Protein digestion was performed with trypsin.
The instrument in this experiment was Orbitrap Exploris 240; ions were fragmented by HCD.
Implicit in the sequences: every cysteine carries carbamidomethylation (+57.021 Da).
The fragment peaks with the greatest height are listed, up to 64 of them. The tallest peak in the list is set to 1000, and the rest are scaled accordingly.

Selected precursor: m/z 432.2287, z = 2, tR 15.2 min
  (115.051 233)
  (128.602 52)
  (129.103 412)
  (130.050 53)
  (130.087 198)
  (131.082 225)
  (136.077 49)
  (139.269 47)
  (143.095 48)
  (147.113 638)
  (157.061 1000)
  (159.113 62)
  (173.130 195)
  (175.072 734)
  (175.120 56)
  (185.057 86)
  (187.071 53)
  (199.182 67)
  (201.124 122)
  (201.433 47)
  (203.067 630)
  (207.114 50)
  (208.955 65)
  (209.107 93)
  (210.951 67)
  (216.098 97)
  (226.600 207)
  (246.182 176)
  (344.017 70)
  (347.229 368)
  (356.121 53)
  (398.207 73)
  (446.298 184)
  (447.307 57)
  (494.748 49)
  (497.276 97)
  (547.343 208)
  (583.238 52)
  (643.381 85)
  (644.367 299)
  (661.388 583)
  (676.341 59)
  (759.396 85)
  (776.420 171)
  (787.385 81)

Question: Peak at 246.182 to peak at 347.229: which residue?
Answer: The two peaks differ by 101.047; this matches threonine (T), residue mass 101.048.

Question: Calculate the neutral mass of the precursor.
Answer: 862.443 Da, the result of (m/z minus 1.00728) times 2.

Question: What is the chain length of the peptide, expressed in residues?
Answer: It contains 8 residues.

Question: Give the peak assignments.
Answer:
- 129.103: y1-H2O+
- 130.087: y1-NH3+
- 147.113: y1+
- 173.130: TV-CO internal
- 175.072: a2+
- 185.057: b2-H2O+
- 201.124: TV internal
- 203.067: b2+
- 216.098: NT internal
- 246.182: y2+
- 347.229: y3+
- 446.298: y4+
- 547.343: y5+
- 643.381: y6-H2O+
- 644.367: y6-NH3+
- 661.388: y6+
- 759.396: y7-NH3+
- 776.420: y7+

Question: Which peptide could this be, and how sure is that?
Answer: SDNTVTVK (very high)

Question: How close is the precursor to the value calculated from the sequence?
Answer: The m/z calculates to 432.2271, so the error is +3.7 ppm.

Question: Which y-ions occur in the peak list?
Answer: y1, y2, y3, y4, y5, y6 and y7.

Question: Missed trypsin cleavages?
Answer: None.